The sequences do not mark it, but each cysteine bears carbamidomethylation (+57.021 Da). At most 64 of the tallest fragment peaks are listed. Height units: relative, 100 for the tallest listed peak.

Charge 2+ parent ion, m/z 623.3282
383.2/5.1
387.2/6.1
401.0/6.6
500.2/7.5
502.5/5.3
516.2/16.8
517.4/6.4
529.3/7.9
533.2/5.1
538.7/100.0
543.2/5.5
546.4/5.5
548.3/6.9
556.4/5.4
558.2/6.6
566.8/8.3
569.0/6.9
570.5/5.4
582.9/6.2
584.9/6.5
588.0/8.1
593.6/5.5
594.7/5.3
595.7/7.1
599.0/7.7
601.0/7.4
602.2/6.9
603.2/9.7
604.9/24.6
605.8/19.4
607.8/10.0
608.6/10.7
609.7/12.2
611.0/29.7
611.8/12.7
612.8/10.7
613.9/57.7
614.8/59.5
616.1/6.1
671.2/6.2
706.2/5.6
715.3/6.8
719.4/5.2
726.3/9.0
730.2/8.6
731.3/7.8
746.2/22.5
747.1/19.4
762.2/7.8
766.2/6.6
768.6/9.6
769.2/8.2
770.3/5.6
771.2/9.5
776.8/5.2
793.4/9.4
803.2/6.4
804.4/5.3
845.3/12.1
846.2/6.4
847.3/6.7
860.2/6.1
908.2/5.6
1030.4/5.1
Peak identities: 613.9 parent-H2O++, 746.2 y6+, 516.2 y4+, 845.3 y7+, 603.2 a6+, 730.2 b7+, 500.2 b5+, 401.0 b4+, 517.4 y4+ 13C, 846.2 y7+ 13C, 387.2 y3+
Peptide call: VGDEVMVEVLR - highly likely, 90%
Modifications: none
Intensity explained: 21%
Bonds covered: 4 of 10
Protein match: PDZ domain-containing protein (KP509_23G008400, A0A8T2RZM7)
Measured neutral mass: 1244.642 Da
Residues the ladder does not order: V1-E4, M6-V7, V9-R11

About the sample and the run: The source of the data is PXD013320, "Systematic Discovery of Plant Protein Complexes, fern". The sample was prepared from Ceratopteris richardii. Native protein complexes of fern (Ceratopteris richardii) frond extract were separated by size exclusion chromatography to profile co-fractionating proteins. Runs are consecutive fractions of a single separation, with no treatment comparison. The sample: run type: fraction series; material: frond extract; extract: native extract, size exclusion chromatography. Proteolysis: trypsin. Which instrument? Orbitrap Fusion. Low-resolution MS/MS; allow 0.5 m/z on fragment masses.